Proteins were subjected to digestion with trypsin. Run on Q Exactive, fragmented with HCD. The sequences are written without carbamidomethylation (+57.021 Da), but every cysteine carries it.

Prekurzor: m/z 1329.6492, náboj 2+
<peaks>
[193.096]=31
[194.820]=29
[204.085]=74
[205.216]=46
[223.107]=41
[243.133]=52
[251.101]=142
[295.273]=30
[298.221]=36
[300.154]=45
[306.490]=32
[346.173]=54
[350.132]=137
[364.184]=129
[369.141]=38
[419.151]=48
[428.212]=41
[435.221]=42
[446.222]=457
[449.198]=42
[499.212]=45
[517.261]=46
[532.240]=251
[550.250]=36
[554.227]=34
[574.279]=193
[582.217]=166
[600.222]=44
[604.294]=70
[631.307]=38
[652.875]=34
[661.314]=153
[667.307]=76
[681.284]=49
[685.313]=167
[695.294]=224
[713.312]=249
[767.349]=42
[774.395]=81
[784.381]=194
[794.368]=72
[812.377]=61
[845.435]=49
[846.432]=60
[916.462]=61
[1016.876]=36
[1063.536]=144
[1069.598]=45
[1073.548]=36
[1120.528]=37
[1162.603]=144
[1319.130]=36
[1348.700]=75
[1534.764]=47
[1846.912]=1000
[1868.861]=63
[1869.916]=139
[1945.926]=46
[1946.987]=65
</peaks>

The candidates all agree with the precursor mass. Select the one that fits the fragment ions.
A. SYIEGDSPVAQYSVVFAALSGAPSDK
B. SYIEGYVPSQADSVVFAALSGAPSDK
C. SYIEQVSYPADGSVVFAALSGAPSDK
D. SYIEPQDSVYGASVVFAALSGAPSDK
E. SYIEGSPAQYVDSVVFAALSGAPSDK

B (SYIEGYVPSQADSVVFAALSGAPSDK). Totals of matched b and y ions: 13 for A, 17 for B, 12 for C, 12 for D and 13 for E.

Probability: 99%
Annotation: 446.222 y4, 517.261 y5, 574.279 y6, 661.314 y7, 774.395 y8, 845.435 y9, 916.462 y10, 1063.536 y11, 1162.603 y12, 1348.700 y14, 1534.764 y16, 1846.912 y19, 251.101 b2, 364.184 b3, 550.250 b5, 713.312 b6, 812.377 b7, 428.212 y4-H2O, 346.173 b3-H2O, 532.240 b5-H2O, 695.294 b6-H2O, 794.368 b7-H2O, 223.107 a2, 685.313 a6, 784.381 a7, 243.133 int. IE, 300.154 int. IEG, 350.132 int. EGY, 449.198 int. EGYV, 499.212 int. PSQAD